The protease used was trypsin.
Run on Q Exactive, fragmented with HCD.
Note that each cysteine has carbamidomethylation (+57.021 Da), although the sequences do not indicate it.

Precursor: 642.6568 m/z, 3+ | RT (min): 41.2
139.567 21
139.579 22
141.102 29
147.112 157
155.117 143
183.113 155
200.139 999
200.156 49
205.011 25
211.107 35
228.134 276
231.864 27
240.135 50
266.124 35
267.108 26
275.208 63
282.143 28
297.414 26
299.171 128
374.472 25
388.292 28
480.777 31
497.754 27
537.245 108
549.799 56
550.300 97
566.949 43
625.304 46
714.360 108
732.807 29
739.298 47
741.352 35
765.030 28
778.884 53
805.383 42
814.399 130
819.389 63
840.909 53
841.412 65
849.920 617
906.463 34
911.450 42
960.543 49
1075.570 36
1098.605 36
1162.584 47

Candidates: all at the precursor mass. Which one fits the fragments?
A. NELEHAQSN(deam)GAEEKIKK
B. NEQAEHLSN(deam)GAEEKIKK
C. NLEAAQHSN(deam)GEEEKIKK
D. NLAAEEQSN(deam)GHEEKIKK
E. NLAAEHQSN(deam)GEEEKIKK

Final answer: E, NLAAEHQSN(deam)GEEEKIKK. Matched b and y ions: 4 for A, 4 for B, 11 for C, 10 for D and 14 for E.

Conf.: very strong
Ions assigned: 147.11 y1, 200.14 a2, 211.11 b2-NH3, 228.13 b2, 266.12 internal-HQ, 267.11 internal-EH, 275.21 y2, 282.14 b3-NH3, 299.17 b3, 388.29 y3, 480.78 y8(2+), 566.95 y15(3+), 714.36 y12(2+), 778.88 y13(2+), 805.38 y14-H2O(2+), 814.40 y14(2+), 840.91 y15-H2O(2+), 841.41 y15-NH3(2+), 849.92 y15(2+), 906.46 y16(2+), 960.54 y8, 1075.57 y9, 1162.58 y10